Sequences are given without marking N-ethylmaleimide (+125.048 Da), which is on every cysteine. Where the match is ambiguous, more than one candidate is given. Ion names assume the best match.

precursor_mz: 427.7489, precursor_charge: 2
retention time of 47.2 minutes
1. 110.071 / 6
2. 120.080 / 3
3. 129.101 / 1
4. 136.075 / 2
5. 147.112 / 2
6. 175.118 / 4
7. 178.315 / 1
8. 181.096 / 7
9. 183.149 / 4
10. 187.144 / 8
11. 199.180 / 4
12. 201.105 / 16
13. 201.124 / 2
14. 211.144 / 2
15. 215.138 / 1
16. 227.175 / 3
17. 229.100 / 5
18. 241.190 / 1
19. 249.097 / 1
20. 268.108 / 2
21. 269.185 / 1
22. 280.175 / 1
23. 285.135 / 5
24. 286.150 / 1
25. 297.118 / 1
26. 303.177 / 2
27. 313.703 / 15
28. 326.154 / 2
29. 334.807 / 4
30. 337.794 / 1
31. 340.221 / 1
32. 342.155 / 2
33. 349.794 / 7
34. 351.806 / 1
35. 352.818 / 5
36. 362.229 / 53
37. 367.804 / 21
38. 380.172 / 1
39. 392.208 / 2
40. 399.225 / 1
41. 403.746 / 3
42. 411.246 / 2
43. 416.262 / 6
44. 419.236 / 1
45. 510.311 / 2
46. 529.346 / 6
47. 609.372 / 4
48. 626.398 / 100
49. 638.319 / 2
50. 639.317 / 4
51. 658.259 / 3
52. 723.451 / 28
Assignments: y1 +R = 175.118; y2 +Q = 303.177; y3 +L = 416.262; y4 +L = 529.346; y5 +P = 626.398; y5++ = 313.703; y6 +P = 723.451; y6++ = 362.229; b2 +MP = 229.100; b3 +P = 326.154; y2-NH3 = 286.150; y5-NH3 = 609.372; a2 = 201.105; precursor-NH3++ = 419.236; internal PL-CO = 183.149; internal LL-CO = 199.180; internal PL = 211.144; internal LL = 227.175
Candidate: MPPLLQR
Est. probability: 99%
Modified residues: none
Share of listed intensity explained: 71%
Cleavages seen: 6 of 6
Measured neutral mass: 853.483 Da
Order taken from the database: none

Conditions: Species listed for the study: Yarrowia lipolytica and Rhodotorula toruloides. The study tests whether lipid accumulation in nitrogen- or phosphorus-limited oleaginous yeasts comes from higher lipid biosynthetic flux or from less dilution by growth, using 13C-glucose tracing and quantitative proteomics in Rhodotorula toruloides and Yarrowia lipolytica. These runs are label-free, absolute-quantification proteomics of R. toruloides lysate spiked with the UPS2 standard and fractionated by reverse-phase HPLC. Experimental condition: strain: IFO0880; material: cells; method: label-free data-dependent acquisition, Orbitrap Fusion Lumos. Digestion: trypsin. Fragmentation type: HCD.